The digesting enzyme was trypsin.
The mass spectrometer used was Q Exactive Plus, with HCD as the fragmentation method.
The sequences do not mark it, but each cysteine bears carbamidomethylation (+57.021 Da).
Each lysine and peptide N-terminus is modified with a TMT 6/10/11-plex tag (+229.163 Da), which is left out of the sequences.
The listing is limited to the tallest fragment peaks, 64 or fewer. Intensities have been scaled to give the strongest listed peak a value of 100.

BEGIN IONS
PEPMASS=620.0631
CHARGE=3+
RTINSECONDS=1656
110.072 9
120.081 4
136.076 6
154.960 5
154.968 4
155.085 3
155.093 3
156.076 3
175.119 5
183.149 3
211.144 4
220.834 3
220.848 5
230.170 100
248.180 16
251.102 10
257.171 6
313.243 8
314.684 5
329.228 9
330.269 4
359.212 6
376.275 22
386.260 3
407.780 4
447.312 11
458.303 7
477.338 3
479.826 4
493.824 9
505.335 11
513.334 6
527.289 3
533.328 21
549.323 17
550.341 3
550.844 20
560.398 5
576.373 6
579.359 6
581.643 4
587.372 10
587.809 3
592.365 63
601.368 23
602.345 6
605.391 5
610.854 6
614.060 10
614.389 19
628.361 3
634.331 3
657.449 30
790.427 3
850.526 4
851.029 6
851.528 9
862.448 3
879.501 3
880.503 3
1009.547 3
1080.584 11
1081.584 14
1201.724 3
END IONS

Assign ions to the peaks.
376.275 = y1; 447.312 = y2; 560.398 = y3; 657.449 = y4; 329.228 = y4++; 407.780 = b3++; 458.303 = b4++; 493.824 = b5++; 550.844 = b6++; 1201.724 = b7; 601.368 = b7++; 592.365 = b7-H2O++; 614.060 = precursor-H2O+++; 614.389 = precursor-NH3+++; 230.170 = cleaved tag

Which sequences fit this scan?
KLNTANTPLAK, confident

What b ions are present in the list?
b3, b4, b5, b6 and b7.